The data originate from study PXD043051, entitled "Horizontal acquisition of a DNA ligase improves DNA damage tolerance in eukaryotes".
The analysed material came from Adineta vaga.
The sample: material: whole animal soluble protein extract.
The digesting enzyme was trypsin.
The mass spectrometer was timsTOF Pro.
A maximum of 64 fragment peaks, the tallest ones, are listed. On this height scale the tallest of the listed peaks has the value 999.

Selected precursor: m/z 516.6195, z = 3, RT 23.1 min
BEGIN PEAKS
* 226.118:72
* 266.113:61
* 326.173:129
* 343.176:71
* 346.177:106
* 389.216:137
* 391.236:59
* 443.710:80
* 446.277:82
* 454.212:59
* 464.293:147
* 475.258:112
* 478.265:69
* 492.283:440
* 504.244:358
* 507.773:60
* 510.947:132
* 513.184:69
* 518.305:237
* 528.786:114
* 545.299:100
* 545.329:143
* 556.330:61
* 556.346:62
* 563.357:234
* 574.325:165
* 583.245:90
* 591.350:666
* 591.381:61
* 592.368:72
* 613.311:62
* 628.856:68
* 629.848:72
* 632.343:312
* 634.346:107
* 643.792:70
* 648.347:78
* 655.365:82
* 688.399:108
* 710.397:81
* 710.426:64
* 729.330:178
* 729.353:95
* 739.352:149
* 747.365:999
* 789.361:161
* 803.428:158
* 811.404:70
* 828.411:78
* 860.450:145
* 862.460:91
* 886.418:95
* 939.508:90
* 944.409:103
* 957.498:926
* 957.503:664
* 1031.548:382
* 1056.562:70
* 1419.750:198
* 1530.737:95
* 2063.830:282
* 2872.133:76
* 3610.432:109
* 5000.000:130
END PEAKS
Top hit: KYSIVPIDKDGNAK 0.99
Error: +0.8 ppm; Bond coverage: 9 of 13; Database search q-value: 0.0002; Measured neutral mass: 1546.837 Da
Peak annotations: 747.365 [y7] | 957.498 [y9] | 591.350 [b5] | 492.283 [b4] | 504.244 [y5] | 632.343 [y6] | 563.357 [a5] | 1419.750 [y13] | 574.325 [b5-NH3] | 860.450 [y8] | 389.216 [y4] | 510.947 [prec-NH3(3+)] | 326.173 [int. PID] | 528.786 [y10(2+)] | 475.258 [b4-NH3] | 688.399 [b6] | 729.353 [y7-H2O] | 939.508 [y9-H2O] | 1056.562 [y10] | 628.856 [y12(2+)]